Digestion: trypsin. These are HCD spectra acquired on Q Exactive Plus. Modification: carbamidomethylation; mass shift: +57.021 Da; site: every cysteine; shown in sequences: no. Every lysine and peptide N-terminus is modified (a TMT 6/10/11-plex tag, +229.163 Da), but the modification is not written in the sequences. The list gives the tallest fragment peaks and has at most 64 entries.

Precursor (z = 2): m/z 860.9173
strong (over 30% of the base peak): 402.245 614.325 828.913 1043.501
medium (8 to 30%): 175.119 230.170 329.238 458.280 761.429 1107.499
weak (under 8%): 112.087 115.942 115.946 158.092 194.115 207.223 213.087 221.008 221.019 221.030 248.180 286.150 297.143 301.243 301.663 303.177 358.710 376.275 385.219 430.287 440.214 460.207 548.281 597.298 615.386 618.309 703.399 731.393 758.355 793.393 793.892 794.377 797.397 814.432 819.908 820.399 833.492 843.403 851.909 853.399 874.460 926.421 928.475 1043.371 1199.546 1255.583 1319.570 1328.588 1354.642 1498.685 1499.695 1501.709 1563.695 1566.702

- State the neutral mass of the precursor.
  It comes to 1719.820 Da, via (m/z − 1.00728) × 2.

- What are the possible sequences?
  VECLM[Oxidation]NDPDVQR - 99%

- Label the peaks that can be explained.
  175.12 y1 +R; 303.18 y2 +Q; 402.25 y3 +V; 614.33 y5 +PD; 329.24 b1 +V; 458.28 b2 +E; 618.31 b3 +C; 731.39 b4 +L; 1107.50 b7 +M[Oxidation]ND; 1319.57 b9 +PD; 158.09 y1-NH3; 286.15 y2-NH3; 385.22 y3-NH3; 597.30 y5-NH3; 1199.55 y10-CH4SO; 1328.59 y11-CH4SO; 814.43 b5-CH4SO; 928.48 b6-CH4SO; 1043.50 b7-CH4SO; 1255.58 b9-CH4SO; 1354.64 b10-CH4SO; 301.24 a1; 430.29 a2; 703.40 a4; 828.91 p-CH4SO++; 851.91 p-H2O++; 213.09 internal-DP; 440.21 internal-PDVQ; 112.09 immonium R-NH3; 230.17 cleaved tag

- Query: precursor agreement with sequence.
  Calc. m/z 860.9134, error +4.5 ppm.

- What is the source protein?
  Precorrin-8X methylmutase (E8L03_10355, A0ABX6NFD0), residues 101 to 112 (not unique: other genes encoding it, 1).

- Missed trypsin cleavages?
  No missed sites.

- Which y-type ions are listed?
  y1, y2, y3 and y5.